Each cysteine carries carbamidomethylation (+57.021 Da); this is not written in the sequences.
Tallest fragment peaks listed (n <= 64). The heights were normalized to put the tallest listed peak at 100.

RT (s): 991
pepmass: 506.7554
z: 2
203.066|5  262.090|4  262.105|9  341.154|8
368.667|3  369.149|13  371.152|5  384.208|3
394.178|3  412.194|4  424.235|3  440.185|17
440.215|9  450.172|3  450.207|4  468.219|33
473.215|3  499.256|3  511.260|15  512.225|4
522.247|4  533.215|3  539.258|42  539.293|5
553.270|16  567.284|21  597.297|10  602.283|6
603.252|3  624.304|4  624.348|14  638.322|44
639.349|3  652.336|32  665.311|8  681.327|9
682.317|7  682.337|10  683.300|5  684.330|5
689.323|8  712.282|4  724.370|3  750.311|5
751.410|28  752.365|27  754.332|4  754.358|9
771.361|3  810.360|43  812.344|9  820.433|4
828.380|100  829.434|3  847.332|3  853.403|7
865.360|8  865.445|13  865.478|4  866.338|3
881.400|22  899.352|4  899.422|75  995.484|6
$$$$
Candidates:
1) IAGSSHVVNE (prob. 99%)
Elemental formula: C42H69N13O16
Calculated monoisotopic mass: 1011.4985 Da
Mass error: -2.2 ppm
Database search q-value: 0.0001
Termini: one end was not made by the enzyme
Fragment matches: 262.105 (y2 +NE), 597.297 (y5 +HVV), 684.330 (y6 +S), 771.361 (y7 +S), 828.380 (y8 +G), 899.422 (y9 +A), 450.207 (y9^2), 553.270 (b6), 652.336 (b7 +V), 751.410 (b8 +V), 865.445 (b9 +N), 754.332 (y7-NH3), 810.360 (y8-H2O), 881.400 (y9-H2O), 624.348 (a7), 369.149 (internal GSSH)

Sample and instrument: The sample originates from Caulobacter vibrioides NA1000. Recorded for this sample: strain: NA1000; medium: PYE. Protein digestion was performed with trypsin. What were the spectra measured on? timsTOF Pro.